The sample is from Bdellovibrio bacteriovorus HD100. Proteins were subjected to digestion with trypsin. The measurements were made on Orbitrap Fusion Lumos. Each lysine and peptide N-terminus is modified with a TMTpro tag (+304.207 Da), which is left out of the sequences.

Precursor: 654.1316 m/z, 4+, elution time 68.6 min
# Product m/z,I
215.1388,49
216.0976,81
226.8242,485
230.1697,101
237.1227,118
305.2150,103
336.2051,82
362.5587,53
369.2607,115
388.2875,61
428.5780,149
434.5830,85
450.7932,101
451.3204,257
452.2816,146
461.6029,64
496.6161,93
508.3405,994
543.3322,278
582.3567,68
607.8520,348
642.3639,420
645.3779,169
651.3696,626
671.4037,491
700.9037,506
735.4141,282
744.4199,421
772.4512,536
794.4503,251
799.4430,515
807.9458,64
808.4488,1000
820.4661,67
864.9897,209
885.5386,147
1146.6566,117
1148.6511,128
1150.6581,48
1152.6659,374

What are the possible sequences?
KYGQESVSQIITYGK
Confidence: very high, 99%

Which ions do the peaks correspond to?
215.1388 int IT | 216.0976 int SQ | 305.2150 intact tag | 336.2051 y3²⁺ | 369.2607 b1²⁺ | 450.7932 b2²⁺ | 451.3204 y1 | 508.3405 y2 | 543.3322 b4²⁺ | 607.8520 b5²⁺ | 642.3639 b6-H2O²⁺ | 651.3696 b6²⁺ | 671.4037 y3 | 700.9037 b7²⁺ | 735.4141 b8-H2O²⁺ | 744.4199 b8²⁺ | 772.4512 y4 | 799.4430 b9-H2O²⁺ | 808.4488 b9²⁺ | 864.9897 b10²⁺ | 885.5386 y5

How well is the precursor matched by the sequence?
The theoretical m/z is 654.1322, which gives an error of -0.9 ppm.

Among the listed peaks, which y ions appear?
y1, y2, y3, y4 and y5.

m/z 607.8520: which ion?
The m/z 607.8520 peak is b5²⁺, meaning the first 5 residues (KYGQE), charge 2+.